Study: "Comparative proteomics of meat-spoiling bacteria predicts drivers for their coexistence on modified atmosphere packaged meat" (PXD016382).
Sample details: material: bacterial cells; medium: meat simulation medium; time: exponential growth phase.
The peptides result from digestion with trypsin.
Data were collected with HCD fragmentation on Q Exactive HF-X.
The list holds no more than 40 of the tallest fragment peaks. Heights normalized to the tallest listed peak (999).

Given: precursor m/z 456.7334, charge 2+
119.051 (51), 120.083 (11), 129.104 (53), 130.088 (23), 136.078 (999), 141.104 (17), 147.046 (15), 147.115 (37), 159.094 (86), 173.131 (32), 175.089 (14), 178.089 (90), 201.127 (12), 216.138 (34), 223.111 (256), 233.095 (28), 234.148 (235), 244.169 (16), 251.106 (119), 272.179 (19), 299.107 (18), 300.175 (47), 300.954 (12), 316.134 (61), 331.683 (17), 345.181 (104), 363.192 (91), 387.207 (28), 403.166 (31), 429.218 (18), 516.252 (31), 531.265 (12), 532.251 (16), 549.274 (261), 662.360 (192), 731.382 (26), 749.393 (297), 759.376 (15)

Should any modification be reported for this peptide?
None.

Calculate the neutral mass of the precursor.
Neutral mass: 911.452 Da; formula: (m/z − 1.00728) × 2.

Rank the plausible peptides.
YSIWESK (near certain)

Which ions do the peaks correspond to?
- 147.12: y1
- 234.15: y2
- 363.19: y3
- 549.27: y4
- 662.36: y5
- 331.68: y5^2
- 749.39: y6
- 251.11: b2
- 129.10: y1-H2O
- 130.09: y1-NH3
- 216.14: y2-H2O
- 345.18: y3-H2O
- 531.27: y4-H2O
- 532.25: y4-NH3
- 731.38: y6-H2O
- 233.10: b2-H2O
- 223.11: a2
- 173.13: SI-CO internal
- 201.13: SI internal
- 272.18: IW-CO internal
- 300.18: IW internal
- 316.13: WE internal
- 387.21: SIW internal
- 403.17: WES internal
- 429.22: IWE internal
- 516.25: SIWE internal
- 136.08: imm Y
- 159.09: imm W

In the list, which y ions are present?
y1, y2, y3, y4, y5 and y6.

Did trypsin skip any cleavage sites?
Missed cleavages: none.